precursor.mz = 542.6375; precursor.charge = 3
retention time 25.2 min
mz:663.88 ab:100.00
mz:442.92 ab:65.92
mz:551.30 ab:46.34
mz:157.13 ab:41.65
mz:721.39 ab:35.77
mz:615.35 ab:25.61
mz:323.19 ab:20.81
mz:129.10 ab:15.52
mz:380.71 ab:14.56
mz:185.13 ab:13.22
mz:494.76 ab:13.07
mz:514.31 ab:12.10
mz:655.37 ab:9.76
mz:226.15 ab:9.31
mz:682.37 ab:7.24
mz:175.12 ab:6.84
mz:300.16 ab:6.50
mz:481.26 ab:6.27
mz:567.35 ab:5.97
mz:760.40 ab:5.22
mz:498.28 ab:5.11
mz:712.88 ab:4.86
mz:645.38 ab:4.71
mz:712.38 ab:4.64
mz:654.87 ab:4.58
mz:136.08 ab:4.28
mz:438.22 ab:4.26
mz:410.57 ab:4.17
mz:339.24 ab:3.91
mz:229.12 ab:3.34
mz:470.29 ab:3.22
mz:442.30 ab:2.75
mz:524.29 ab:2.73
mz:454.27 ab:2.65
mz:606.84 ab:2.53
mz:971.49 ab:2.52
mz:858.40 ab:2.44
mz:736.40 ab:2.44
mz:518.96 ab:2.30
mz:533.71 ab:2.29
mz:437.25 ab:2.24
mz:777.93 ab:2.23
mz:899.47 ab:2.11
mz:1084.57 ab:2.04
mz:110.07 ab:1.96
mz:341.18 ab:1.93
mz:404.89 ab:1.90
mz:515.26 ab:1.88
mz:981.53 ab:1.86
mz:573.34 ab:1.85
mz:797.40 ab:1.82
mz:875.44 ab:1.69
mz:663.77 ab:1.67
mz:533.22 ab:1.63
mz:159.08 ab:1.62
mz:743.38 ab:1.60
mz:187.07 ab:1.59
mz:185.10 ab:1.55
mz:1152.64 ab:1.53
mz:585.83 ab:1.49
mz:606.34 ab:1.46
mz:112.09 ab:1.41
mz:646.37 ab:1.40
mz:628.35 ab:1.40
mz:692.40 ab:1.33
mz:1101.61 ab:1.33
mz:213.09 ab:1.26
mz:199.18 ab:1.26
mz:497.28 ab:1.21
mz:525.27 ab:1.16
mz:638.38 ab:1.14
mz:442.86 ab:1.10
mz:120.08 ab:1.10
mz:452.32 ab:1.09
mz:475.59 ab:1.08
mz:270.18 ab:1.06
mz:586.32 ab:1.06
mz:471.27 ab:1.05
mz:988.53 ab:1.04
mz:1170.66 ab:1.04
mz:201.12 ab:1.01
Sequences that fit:
#1 AIDPKLIDDLNSRR, confident, 99%
Modifications: none; Elemental formula: C69H120N22O23; Calculated mass: 1624.8897 Da; Precursor mass error: +0.6 ppm; Share of listed intensity explained: 84%; Source protein: Carboxyl transferase (Amuc_0201, B2UM96); Protein positions: 2-15; Species: Akkermansia muciniphila; Measured neutral mass: 1624.891 Da; Residues the ladder does not order: L10-R13
Labelled peaks: y1 175.12, y5 645.38, y5++ 323.19, y6 760.40, y6++ 380.71, y7 875.44, y7++ 438.22, y8++ 494.76, y9++ 551.30, y10++ 615.35, y11++ 663.88, y11+++ 442.92, y12++ 721.39, y12+++ 481.26, y13++ 777.93, y13+++ 518.96, b2 185.13, b3 300.16, b6 638.38, y5-NH3 628.35, y6-NH3 743.38, y7-NH3 858.40, y8-NH3 971.49, y9-NH3 1084.57, y10-H2O++ 606.34, y10-NH3++ 606.84, y11-H2O++ 654.87, y11-NH3++ 655.37, y12-H2O++ 712.38, y12-NH3++ 712.88, a2 157.13, internal ID-CO 201.12, internal DP 213.09, internal PK 226.15, internal ID 229.12, internal PKL 339.24, internal DPK 341.18, internal PKLI 452.32, internal IDPK 454.27, internal LNSR 471.27, internal PKLID 567.35, internal PKLIDD 682.37, R-NH3 immonium 112.09

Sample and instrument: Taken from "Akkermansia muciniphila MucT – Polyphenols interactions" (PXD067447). The sample analysed here came from Akkermansia muciniphila ATCC BAA-835. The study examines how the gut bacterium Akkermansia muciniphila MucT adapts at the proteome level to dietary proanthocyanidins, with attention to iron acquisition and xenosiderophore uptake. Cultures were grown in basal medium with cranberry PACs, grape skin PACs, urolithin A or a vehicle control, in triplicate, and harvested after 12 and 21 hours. Experimental condition: strain: MucT (ATCC BAA-835); material: cells; medium: basal medium; treatment: vehicle control; time: 21 h. The sample was digested using trypsin. Run on Orbitrap Exploris 480, fragmented with HCD.